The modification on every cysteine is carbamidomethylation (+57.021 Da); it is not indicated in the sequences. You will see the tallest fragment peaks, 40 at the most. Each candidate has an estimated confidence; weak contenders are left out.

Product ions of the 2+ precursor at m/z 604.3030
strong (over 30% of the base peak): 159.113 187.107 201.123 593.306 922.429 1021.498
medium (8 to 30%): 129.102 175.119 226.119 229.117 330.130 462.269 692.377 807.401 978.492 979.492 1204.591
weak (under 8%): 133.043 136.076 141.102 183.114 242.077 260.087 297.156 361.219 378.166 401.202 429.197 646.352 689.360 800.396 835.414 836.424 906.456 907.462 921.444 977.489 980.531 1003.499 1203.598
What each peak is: 175.119: y1 +R, 361.219: y3 +SV, 462.269: y4 +T, 593.306: y5 +M, 297.156: y5^2, 692.377: y6 +V, 807.401: y7 +D, 922.429: y8 +N[+0.9840], 1021.498: y9 +V, 187.107: b2 +SV, 401.202: b4 +VN[+0.9840], 159.113: a2, 330.130: internal-VN[+0.9840]D, 429.197: internal-VVN[+0.9840]D
Likeliest peptide: SVVN[+0.9840]DVMTSVR (99%)
Theoretical neutral mass: 1206.5914 Da
Precursor error: +0.0 ppm
Matched intensity: 66%
Organism: Cupriavidus metallidurans
Neutral mass: 1206.591 Da

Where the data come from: The sample was obtained from Cupriavidus metallidurans CH34. Recorded for this sample: medium: Tris-buffered mineral salt medium with sodium gluconate. Digestion was done with trypsin. Run on Orbitrap Exploris 480, fragmented with HCD.